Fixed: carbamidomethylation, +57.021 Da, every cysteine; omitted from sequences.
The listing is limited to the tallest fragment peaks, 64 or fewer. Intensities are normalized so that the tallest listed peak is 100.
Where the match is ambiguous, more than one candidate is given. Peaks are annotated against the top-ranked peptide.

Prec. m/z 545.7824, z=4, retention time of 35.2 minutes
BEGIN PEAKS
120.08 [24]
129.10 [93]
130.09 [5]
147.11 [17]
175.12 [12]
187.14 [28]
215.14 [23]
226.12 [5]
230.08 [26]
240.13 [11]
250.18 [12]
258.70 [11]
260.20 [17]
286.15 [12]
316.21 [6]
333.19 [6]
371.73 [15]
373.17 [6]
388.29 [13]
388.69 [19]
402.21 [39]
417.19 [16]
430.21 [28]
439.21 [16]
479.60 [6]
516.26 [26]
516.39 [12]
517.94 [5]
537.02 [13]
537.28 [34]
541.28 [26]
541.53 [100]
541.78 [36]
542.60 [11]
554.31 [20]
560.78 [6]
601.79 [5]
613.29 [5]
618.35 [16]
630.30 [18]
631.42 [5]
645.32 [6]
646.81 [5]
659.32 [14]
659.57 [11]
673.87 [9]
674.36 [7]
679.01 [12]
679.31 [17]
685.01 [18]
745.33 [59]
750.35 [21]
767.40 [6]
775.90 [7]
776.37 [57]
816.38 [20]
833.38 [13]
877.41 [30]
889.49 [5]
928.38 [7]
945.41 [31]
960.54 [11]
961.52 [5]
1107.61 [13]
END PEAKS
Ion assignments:
- prec-NH3⁴⁺, 541.53
- y1-H2O, 129.10
- b6, 745.33
- prec-NH3⁴⁺ M+1, 541.78
- b8, 945.41
- prec-H2O⁴⁺, 541.28
- b4, 516.26
- internal ND, 230.08
- imm F, 120.08
- y9²⁺, 554.31
- b7, 816.38
- b5, 630.30
- y1, 147.11
- y2, 260.20
- b3, 417.19
- y10²⁺, 618.35
- y6-H2O²⁺, 371.73
- y3, 388.29
- y9, 1107.61
- b2, 286.15
- y4, 516.39
- y4-NH3²⁺, 250.18
- y4²⁺, 258.70
- y8, 960.54
- y11-H2O²⁺, 673.87
- y11-NH3²⁺, 674.36
- y13²⁺, 775.90
- b8-NH3, 928.38
- y13-NH3²⁺, 767.40
- y5²⁺, 316.21
- b6²⁺, 373.17
- y1-NH3, 130.09
- y7, 889.49
- b10-H2O²⁺, 601.79
- y5, 631.42
Potential peptides:
* ERMVNDAEKFAEEDKKLK: very strong, 99%
Modifications: none; Monoisotopic mass: 2179.0943 Da; Intensity explained: 60%; Species: Homo sapiens; Precursor neutral mass: 2179.100 Da

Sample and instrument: The sample under study is from Homo sapiens. Fragmented using HCD.